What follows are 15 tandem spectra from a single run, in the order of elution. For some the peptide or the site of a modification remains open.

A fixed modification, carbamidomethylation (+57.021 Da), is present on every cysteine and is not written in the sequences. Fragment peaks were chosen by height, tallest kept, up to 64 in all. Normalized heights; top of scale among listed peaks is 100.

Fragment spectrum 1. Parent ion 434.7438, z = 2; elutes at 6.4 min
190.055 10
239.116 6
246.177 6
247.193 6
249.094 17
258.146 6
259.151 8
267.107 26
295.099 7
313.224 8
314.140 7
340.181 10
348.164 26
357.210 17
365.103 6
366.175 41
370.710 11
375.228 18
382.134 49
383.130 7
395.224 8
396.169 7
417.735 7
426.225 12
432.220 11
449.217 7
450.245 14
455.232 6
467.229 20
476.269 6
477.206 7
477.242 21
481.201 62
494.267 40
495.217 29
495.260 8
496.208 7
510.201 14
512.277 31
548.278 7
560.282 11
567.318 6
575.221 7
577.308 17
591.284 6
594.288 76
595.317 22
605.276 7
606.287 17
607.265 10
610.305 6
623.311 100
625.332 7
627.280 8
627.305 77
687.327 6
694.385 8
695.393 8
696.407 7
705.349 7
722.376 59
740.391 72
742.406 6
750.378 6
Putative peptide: KLDHEVK (high, 99%)
Chemical formula: C38H65N11O12; Calculated monoisotopic mass: 867.4814 Da; Matched intensity: 62%; From protein: Biogenesis of lysosome-related organelles complex 1 subunit 1 (BLOC1S1, P78537); Precursor neutral mass: 867.473 Da
Peaks accounted for: b5 623.311; y5 627.305; y6 740.391; int. DHEV 481.201; b6 722.376; int. DHE 382.134; int. LDH 366.175; b4 494.267; y4 512.277; int. LDHE 495.217; int. HE 267.107; a5 595.317; b4-NH3 477.242; b5-NH3 606.287; b3 357.210; int. HE-H2O 249.094; prec-NH3++ 426.225; b3-NH3 340.181; y4-NH3 495.260; a6 694.385; b6-NH3 705.349; y2 246.177

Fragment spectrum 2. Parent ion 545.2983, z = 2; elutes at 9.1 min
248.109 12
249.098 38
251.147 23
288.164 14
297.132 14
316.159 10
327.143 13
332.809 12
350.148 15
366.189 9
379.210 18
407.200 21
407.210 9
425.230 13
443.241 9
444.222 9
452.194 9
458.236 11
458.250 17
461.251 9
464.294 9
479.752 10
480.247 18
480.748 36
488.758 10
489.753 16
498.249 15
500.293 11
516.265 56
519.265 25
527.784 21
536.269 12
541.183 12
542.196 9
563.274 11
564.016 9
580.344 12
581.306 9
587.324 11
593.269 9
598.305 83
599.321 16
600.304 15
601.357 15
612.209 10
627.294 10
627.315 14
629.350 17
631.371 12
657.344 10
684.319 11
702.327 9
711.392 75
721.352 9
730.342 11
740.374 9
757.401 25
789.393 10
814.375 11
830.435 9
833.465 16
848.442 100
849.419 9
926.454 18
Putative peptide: LQHLHQWK (high, 99%)
Chemical formula: C51H76N16O11; Calculated monoisotopic mass: 1088.5879 Da; Matched intensity: 43%; From protein: Tryptophan--tRNA ligase, mitochondrial (WARS2, Q9UGM6); Precursor neutral mass: 1088.582 Da
Peaks accounted for: y6 848.442; y4 598.305; y5 711.392; int. QHLH 516.265; b6 757.401; y7-NH3++ 480.247; b3 379.210; b7-NH3 926.454; b5 629.350; a5 601.357; y2-NH3 316.159; y7++ 488.758; b6-NH3 740.374; y3 461.251; y3-H2O 443.241; y3-NH3 444.222

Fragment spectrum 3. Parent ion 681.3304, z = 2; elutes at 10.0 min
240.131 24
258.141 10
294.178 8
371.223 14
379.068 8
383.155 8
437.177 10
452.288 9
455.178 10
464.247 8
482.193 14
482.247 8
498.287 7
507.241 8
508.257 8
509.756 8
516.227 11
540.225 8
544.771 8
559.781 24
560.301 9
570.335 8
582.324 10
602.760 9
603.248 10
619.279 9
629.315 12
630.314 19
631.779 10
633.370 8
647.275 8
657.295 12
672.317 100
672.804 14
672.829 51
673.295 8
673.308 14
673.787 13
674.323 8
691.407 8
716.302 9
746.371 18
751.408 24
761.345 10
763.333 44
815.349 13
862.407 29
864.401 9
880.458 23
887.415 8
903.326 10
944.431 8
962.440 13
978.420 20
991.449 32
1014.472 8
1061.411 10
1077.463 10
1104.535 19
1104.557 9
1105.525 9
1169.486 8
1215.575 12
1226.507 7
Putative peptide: EKLEVQCQAEK (high, 99%)
Chemical formula: C56H96N16O21S; Calculated monoisotopic mass: 1360.6657 Da; Matched intensity: 29%; From protein: A-kinase anchor protein 9 (AKAP9, Q99996); Precursor neutral mass: 1360.646 Da
Peaks accounted for: prec-NH3++ 672.829; y6 763.333; y8 991.449; y7 862.407; b2-H2O 240.131; y9 1104.535; b3 371.223; b10 1215.575; b2 258.141; b5-NH3 582.324; b8++ 508.257; b7 887.415

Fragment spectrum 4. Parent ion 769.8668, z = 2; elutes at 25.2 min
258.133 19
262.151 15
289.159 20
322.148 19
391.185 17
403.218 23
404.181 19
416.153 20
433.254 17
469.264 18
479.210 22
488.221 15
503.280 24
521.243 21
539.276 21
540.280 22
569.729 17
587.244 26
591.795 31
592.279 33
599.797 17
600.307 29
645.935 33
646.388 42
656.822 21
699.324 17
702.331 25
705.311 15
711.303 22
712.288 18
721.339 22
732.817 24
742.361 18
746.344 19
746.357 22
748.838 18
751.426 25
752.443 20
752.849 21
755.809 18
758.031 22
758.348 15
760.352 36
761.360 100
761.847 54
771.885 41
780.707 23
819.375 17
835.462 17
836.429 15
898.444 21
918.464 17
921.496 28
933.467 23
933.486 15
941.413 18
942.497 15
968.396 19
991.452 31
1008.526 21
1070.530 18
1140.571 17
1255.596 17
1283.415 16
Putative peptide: HFNELEHELQSR (low, 60%)
Precursor neutral mass: 1537.719 Da
Peaks accounted for: prec-NH3++ 761.360; y7 898.444; y9 1140.571; y2 262.151

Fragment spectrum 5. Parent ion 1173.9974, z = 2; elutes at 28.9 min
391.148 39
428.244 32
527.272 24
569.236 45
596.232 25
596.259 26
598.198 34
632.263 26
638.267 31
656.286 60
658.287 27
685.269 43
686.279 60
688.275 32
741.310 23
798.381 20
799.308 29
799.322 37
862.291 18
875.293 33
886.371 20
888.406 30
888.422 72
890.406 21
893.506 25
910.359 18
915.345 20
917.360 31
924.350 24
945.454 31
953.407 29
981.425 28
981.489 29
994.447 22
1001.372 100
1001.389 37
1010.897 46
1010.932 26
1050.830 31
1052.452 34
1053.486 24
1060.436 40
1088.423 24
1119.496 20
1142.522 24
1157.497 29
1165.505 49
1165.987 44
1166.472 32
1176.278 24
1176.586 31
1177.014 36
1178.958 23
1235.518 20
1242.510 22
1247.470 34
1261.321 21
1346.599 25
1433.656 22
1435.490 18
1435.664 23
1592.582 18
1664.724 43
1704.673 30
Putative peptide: VQVTSQNMGCQISDNPCGNTH (high, 99%)
Chemical formula: C91H147N31O36S3; Calculated monoisotopic mass: 2345.9787 Da; Matched intensity: 27%; From protein: Beta-sarcoglycan (SGCB, Q16585); Precursor neutral mass: 2345.980 Da
Peaks accounted for: y9 1001.372; b8 888.422; prec-NH3++ 1165.505; y18++ 1010.897; y6 685.269; y19++ 1060.436; b4 428.244; b9 945.454; y15 1704.673; y7 799.308; b12 1346.599; y11 1242.510; b13 1433.656

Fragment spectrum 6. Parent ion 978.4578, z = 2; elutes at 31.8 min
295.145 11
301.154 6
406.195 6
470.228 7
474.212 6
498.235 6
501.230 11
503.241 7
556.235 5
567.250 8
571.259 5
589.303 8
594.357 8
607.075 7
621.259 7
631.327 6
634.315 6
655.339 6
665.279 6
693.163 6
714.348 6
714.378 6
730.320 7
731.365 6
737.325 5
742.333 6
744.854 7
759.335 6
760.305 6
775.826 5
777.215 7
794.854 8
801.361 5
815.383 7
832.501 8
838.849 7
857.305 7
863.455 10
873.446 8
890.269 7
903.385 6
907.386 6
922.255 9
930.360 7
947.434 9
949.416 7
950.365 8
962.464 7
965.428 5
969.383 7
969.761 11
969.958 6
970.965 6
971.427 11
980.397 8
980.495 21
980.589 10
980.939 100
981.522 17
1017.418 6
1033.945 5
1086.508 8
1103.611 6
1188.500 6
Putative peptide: LLEQEHIEINDTDSDGK (low, 60%)
Precursor neutral mass: 1954.901 Da
Peaks accounted for: b7 863.455; y3-H2O 301.154; y4 406.195; prec-NH3++ 969.958

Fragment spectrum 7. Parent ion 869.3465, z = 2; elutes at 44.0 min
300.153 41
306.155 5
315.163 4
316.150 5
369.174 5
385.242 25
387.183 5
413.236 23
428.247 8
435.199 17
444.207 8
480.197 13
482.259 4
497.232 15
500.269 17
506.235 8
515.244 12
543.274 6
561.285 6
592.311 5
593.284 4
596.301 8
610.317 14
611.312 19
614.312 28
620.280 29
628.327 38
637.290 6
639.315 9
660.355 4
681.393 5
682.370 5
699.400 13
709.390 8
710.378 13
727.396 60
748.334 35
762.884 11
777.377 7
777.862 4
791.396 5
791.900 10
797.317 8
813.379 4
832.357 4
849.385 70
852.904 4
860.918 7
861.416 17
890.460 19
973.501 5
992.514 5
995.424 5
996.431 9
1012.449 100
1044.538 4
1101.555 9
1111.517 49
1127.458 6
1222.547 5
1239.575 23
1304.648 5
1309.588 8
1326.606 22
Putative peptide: YMGQMCGLCGNFDGK (fairly high, 90%)
Chemical formula: C71H108N20O23S4; Calculated monoisotopic mass: 1736.6779 Da; Matched intensity: 6%; From protein: Mucin-6 (MUC6, Q6W4X9); Precursor neutral mass: 1736.678 Da
Peaks accounted for: y6-NH3 620.280; b4 480.197; y7 797.317; y6 637.290; y10 1127.458

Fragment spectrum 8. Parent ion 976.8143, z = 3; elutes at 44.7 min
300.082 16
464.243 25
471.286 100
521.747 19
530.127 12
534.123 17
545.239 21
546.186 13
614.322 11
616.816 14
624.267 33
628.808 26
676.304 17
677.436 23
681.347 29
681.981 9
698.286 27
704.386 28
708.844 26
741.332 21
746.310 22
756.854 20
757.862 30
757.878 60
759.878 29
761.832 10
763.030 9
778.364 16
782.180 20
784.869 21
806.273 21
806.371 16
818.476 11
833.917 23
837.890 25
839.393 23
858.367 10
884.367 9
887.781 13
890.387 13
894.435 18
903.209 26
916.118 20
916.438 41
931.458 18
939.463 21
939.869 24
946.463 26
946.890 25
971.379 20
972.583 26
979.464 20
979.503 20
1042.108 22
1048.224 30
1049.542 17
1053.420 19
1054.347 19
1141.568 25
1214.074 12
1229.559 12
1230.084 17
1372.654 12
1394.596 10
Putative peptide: LAATEQYHQVLCPGPSQDDPLHPLNK (fairly high, 90%)
Chemical formula: C128H198N36O41S; Calculated monoisotopic mass: 2927.4236 Da; Matched intensity: 23%; From protein: Protein-lysine N-trimethyltransferase SMYD5 (SMYD5, Q6GMV2); Precursor neutral mass: 2927.421 Da
Peaks accounted for: y4 471.286; y14++ 757.878; y15++ 837.890; b10 1141.568; b14++ 784.869; b9++ 521.747; y16++ 894.435; b22++ 1229.559; y24++ 1372.654; b6 614.322; y7 818.476

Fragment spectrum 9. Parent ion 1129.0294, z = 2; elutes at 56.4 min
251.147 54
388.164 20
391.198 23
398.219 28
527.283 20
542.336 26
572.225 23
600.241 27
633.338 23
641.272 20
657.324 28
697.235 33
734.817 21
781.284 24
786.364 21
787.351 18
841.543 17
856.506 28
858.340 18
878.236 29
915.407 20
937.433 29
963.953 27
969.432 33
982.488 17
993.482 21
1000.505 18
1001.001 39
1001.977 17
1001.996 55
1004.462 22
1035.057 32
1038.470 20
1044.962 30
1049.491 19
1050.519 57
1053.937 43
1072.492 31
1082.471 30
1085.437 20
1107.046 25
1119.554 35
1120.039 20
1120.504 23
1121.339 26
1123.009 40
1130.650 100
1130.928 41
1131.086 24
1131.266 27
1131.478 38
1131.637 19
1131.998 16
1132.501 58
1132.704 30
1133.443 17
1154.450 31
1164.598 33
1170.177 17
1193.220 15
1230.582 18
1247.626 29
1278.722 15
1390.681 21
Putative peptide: LHFQMEQIVYCQDQVYR (fairly high, 90%)
Chemical formula: C100H149N27O29S2; Calculated monoisotopic mass: 2256.0456 Da; Matched intensity: 14%; From protein: Interferon-induced GTP-binding protein Mx1 (MX1, P20591); Precursor neutral mass: 2256.044 Da
Peaks accounted for: b2 251.147; y8 1131.478; y16++ 1072.492; b3 398.219; b5 657.324; prec-NH3++ 1120.504; b6 786.364; prec-H2O++ 1120.039

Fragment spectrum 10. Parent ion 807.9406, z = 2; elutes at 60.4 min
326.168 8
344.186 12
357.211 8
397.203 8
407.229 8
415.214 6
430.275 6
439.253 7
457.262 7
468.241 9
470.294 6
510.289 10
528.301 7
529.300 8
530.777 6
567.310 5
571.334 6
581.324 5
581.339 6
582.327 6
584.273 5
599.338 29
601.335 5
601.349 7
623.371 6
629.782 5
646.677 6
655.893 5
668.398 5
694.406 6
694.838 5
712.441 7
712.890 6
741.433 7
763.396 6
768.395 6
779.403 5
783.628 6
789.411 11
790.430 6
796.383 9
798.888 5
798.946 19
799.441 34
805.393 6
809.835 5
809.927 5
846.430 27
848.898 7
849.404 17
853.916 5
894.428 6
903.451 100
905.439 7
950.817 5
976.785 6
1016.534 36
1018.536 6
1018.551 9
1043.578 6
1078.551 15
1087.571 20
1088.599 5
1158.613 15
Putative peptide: LETLAAIGGGELESVR (fairly high, 90%)
Chemical formula: C69H119N19O25; Calculated monoisotopic mass: 1613.8625 Da; Matched intensity: 44%; From protein: Isoform 13 of Myomegalin (PDE4DIP, Q5VU43-13); Precursor neutral mass: 1613.867 Da
Peaks accounted for: y9 903.451; y10 1016.534; b6 599.338; y8 846.430; y11 1087.571; y12 1158.613; y7 789.411; b5-H2O 510.289; b3-H2O 326.168; int. TLAA 357.211; b4 457.262; b5 528.301; b4-H2O 439.253; b7-H2O 694.406; b6-H2O 581.324

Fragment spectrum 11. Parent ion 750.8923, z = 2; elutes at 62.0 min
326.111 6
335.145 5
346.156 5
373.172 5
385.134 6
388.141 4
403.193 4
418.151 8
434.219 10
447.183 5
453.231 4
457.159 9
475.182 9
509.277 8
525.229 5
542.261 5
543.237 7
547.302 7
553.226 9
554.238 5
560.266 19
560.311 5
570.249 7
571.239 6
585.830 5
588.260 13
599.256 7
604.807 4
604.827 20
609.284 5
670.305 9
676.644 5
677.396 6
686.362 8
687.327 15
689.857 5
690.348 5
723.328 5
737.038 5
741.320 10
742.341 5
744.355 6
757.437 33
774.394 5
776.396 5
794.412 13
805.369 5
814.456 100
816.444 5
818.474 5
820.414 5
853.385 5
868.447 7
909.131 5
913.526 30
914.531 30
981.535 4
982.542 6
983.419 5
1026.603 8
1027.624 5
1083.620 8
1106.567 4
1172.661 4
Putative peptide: DTNSGLVGPLLVCR (high, 99%)
Chemical formula: C63H109N19O21S; Calculated monoisotopic mass: 1499.7766 Da; Matched intensity: 57%; From protein: Hephaestin (HEPH, Q9BQS7); Precursor neutral mass: 1499.770 Da
Peaks accounted for: y7 814.456; y6 757.437; y8 iso1 914.531; y8 913.526; a6 560.266; b7 687.327; b6 588.260; y3 434.219; b7-NH3 670.305; b5 475.182; b5-H2O 457.159; y9 1026.603; b4 418.151; y10 1083.620; y4 547.302; b6-H2O 570.249; b8 744.355; b6-NH3 571.239; a5 447.183; y2 335.145; y11++ 585.830

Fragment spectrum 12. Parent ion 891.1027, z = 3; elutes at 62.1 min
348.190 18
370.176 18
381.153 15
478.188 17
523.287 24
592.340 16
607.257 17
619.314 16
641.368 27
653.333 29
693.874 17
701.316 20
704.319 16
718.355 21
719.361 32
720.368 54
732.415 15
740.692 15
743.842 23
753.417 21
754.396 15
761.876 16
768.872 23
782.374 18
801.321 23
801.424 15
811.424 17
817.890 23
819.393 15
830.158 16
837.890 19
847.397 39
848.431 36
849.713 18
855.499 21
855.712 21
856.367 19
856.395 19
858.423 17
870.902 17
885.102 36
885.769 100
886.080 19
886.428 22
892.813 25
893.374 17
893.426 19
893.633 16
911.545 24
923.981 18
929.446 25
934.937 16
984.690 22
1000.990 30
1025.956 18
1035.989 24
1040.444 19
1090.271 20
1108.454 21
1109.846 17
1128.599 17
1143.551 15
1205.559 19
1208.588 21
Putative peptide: EKETLAVNYEKEEEFLTNELSR (low, 60%)
Precursor neutral mass: 2670.286 Da
Peaks accounted for: prec-H2O+++ 885.102; y6 719.361; b11++ 653.333; y17++ 1035.989; b14-H2O++ 837.890; b13++ 782.374; b7-NH3 754.396

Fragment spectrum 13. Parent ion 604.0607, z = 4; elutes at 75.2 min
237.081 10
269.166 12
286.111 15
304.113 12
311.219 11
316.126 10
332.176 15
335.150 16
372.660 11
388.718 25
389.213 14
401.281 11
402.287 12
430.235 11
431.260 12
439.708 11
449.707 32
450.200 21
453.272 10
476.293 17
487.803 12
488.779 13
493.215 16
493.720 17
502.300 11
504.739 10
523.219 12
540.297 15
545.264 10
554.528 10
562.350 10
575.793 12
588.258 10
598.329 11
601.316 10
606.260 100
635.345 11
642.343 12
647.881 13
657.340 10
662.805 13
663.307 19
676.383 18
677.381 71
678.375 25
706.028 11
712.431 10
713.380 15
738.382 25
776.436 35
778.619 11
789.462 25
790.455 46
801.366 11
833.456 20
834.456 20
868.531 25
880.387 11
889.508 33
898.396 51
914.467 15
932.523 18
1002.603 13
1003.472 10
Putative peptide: ISPDTVLHLILPESPGSHEESR (fairly high, 90%)
Chemical formula: C105H169N29O36; Calculated monoisotopic mass: 2412.2285 Da; Matched intensity: 28%; From protein: E3 ubiquitin-protein ligase RNF213 (RNF213, Q63HN8); Precursor neutral mass: 2412.214 Da
Peaks accounted for: y11++ 606.260; y8 898.396; y8++ 449.707; y20+++ 738.382; y12++ iso1 663.307; y9++ iso1 493.720; y9++ 493.215; b9++ 488.779; y12++ 662.805; y21++++ 575.793; y8-H2O 880.387; y19+++ 706.028; y6++ 372.660

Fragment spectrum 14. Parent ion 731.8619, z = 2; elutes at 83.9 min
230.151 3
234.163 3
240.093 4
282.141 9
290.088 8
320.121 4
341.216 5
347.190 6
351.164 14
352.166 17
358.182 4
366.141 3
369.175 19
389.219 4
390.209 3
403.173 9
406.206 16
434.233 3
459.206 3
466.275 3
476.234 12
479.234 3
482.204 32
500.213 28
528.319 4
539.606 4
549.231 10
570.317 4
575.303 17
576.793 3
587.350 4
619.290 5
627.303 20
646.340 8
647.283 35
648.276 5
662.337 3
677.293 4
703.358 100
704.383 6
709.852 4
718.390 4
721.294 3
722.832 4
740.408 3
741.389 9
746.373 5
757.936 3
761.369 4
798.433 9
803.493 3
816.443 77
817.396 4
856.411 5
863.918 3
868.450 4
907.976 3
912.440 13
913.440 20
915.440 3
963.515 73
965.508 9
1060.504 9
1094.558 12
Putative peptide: [Gln->pyro-Glu]-QAVSMFLGAVEEAK (high, 99%)
Chemical formula: C65H103N15O21S; Calculated monoisotopic mass: 1461.7174 Da; Matched intensity: 64%; From protein: Alpha-aminoadipic semialdehyde dehydrogenase (ALDH7A1, P49419); Precursor neutral mass: 1461.709 Da
Peaks accounted for: y7 703.358; y8 816.443; y9 963.515; b6 647.283; b5-H2O 482.204; b5 500.213; b4 369.175; y5 575.303; b4-H2O 351.164; y4 476.234; y10 1094.558; b3 282.141; y8-H2O 798.433; y6 646.340; y3 347.190; int. LGAV 341.216; a6 619.290; b8 817.396; int. FLGA 389.219; y4-NH3 459.206

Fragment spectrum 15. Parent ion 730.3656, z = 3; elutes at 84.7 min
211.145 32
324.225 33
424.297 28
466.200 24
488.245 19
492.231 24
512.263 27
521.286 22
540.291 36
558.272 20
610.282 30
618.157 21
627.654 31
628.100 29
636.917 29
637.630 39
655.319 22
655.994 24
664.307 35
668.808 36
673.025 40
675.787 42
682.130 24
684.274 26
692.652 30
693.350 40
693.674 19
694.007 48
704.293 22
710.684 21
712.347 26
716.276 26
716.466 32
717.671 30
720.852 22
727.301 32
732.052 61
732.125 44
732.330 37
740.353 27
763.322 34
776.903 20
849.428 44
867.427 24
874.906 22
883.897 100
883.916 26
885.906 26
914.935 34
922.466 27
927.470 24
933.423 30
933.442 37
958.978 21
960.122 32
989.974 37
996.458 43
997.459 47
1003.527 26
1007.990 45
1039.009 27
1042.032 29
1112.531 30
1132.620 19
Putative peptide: LPIVSDDLSHWSSIFMWR (fairly high, 90%)
Chemical formula: C102H149N25O27S; Calculated monoisotopic mass: 2188.0775 Da; Matched intensity: 24%; From protein: Transformation/transcription domain-associated protein (TRRAP, Q9Y4A5); Precursor neutral mass: 2188.075 Da
Peaks accounted for: y14++ 883.897; b17++ 1007.990; b15++ 849.428; y16++ 989.974; y15++ 933.442; y10++ 668.808; b16++ 914.935; b3 324.225; b2 211.145; y8 1112.531; y3 492.231; y14-H2O++ 874.906

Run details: Sample organism: Homo sapiens. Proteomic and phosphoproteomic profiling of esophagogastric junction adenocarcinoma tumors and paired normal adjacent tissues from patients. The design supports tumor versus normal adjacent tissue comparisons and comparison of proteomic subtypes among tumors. The sample: material: esophagogastric junction tissue. The digest was prepared with trypsin. Instrument of acquisition: autoflex.